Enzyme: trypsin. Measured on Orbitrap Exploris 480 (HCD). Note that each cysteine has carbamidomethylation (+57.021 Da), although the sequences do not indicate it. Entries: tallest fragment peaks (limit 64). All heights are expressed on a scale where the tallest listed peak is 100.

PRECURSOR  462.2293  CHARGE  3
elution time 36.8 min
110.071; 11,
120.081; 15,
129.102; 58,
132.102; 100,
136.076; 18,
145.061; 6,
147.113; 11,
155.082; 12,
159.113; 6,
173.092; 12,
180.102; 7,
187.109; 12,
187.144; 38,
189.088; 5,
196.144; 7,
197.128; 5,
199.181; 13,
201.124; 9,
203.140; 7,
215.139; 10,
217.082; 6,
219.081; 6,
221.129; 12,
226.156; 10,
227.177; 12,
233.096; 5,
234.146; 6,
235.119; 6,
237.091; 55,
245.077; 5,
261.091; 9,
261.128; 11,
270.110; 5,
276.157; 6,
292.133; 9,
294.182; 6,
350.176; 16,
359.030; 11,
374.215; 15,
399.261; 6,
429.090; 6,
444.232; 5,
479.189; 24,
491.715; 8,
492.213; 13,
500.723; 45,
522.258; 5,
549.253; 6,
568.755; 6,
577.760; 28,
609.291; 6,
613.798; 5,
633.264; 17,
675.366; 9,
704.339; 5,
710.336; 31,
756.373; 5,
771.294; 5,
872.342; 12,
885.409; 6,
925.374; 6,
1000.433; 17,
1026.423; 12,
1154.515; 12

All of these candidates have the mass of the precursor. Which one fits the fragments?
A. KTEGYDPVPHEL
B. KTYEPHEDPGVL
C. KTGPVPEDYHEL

Answer: B
Matched ions (b and y): 2 for A, 9 for B and 1 for C.

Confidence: 99%
Fragment matches:
132.102  y1
522.258  b4
756.373  b6
885.409  b7
1000.433  b8
500.723  b8++
549.253  b9++
1154.515  b10
577.760  b10++
491.715  b8-H2O++
492.213  b8-NH3++
568.755  b10-H2O++
270.110  internal DPG
479.189  internal PHED
633.264  internal PHEDPG
110.071  imm. H
136.076  imm. Y